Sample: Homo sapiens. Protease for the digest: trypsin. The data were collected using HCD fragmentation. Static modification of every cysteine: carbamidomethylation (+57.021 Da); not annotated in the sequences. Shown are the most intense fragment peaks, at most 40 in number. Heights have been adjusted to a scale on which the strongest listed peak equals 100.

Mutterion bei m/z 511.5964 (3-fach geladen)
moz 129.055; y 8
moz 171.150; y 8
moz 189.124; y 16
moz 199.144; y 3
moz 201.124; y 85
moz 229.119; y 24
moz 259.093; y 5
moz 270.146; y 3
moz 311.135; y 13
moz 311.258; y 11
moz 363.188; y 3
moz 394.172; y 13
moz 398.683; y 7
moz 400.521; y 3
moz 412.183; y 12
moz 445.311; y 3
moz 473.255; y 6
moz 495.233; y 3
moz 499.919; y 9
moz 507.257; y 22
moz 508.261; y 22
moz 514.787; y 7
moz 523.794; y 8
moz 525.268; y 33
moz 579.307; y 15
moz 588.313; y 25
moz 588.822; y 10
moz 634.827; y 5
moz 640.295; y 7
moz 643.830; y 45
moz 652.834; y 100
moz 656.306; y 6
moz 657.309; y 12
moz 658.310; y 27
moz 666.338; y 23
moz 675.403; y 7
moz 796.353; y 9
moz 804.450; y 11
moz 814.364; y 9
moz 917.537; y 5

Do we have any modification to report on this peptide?
Yes, list deamidation on Q5.

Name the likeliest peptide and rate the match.
DLEEQ[Deamidated]IETELGKK, 0.99

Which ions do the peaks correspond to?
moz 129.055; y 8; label unknown
moz 171.150; y 8; label unknown
moz 189.124; y 16; label unknown
moz 199.144; y 3; label unknown
moz 201.124; y 85; label a2
moz 229.119; y 24; label b2
moz 259.093; y 5; label internal EE
moz 270.146; y 3; label unknown
moz 311.135; y 13; label unknown
moz 311.258; y 11; label unknown
moz 363.188; y 3; label unknown
moz 394.172; y 13; label unknown
moz 398.683; y 7; label unknown
moz 400.521; y 3; label unknown
moz 412.183; y 12; label unknown
moz 445.311; y 3; label y4
moz 473.255; y 6; label y12+++
moz 495.233; y 3; label unknown
moz 499.919; y 9; label unknown
moz 507.257; y 22; label unknown
moz 508.261; y 22; label unknown
moz 514.787; y 7; label y9-H2O++
moz 523.794; y 8; label y9++
moz 525.268; y 33; label unknown
moz 579.307; y 15; label y10-H2O++
moz 588.313; y 25; label y10++
moz 588.822; y 10; label unknown
moz 634.827; y 5; label unknown
moz 640.295; y 7; label unknown
moz 643.830; y 45; label y11-H2O++
moz 652.834; y 100; label y11++
moz 656.306; y 6; label unknown
moz 657.309; y 12; label unknown
moz 658.310; y 27; label unknown
moz 666.338; y 23; label unknown
moz 675.403; y 7; label y6
moz 796.353; y 9; label unknown
moz 804.450; y 11; label y7
moz 814.364; y 9; label unknown
moz 917.537; y 5; label y8